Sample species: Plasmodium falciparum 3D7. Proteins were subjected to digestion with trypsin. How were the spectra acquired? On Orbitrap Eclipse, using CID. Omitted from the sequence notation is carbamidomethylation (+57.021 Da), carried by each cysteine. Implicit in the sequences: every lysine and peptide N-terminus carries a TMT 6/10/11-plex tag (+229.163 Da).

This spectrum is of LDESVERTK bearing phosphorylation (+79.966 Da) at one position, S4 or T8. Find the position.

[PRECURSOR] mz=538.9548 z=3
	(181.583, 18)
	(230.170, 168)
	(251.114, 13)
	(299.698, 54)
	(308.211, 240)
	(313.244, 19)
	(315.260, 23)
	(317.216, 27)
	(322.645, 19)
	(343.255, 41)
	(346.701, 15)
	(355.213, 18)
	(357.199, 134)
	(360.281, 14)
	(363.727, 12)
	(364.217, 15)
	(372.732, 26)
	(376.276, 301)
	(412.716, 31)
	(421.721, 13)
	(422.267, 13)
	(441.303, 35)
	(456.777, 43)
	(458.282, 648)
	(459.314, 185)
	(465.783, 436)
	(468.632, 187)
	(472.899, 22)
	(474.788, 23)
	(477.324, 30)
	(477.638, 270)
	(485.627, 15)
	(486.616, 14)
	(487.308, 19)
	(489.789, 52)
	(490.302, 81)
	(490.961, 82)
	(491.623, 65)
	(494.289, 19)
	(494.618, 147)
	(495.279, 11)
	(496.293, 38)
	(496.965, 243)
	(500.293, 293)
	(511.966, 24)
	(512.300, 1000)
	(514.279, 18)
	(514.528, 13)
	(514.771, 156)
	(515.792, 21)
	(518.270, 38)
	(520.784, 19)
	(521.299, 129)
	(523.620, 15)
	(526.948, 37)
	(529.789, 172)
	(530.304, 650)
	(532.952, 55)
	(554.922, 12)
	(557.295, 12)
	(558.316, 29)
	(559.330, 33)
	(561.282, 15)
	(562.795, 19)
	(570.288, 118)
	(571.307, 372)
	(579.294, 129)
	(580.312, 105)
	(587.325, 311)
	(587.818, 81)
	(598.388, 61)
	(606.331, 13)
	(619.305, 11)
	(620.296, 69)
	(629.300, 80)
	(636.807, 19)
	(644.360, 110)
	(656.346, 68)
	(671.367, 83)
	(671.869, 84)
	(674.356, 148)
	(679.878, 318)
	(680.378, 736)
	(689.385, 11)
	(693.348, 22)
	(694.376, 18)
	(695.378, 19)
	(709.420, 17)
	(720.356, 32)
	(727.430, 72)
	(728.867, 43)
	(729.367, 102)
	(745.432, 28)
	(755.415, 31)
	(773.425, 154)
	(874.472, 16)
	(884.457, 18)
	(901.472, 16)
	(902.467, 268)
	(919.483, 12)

The site that agrees with b7^2 at 529.789, b5 at 773.425 and b6 at 902.467 is T8 and not S4. The answer is T8, corresponding to LDESVERT[Phospho]K.

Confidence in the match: confident
Fragment annotation: 376.28: y1; 557.30: y2; 357.20: y3^2; 421.72: y4^2; 514.77: y6^2; 579.29: y7^2; 636.81: y8^2; 343.26: b1; 458.28: b2; 587.33: b3; 674.36: b4; 773.43: b5; 902.47: b6; 529.79: b7^2; 620.30: b8^2; 459.31: y2-H3PO4; 695.38: y3-H2O; 308.21: y3-H3PO4^2; 372.73: y4-H3PO4^2; 412.72: y4-H2O^2; 422.27: y5-H3PO4^2; 465.78: y6-H3PO4^2; 530.30: y7-H3PO4^2; 570.29: y7-H2O^2; 587.82: y8-H3PO4^2; 656.35: b4-H2O; 755.42: b5-H2O; 884.46: b6-H2O; 520.78: b7-H2O^2; 571.31: b8-H3PO4^2; 315.26: a1; 559.33: a3; 745.43: a5; 874.47: a6; 532.95: precursor-H2O^3; 230.17: cleaved tag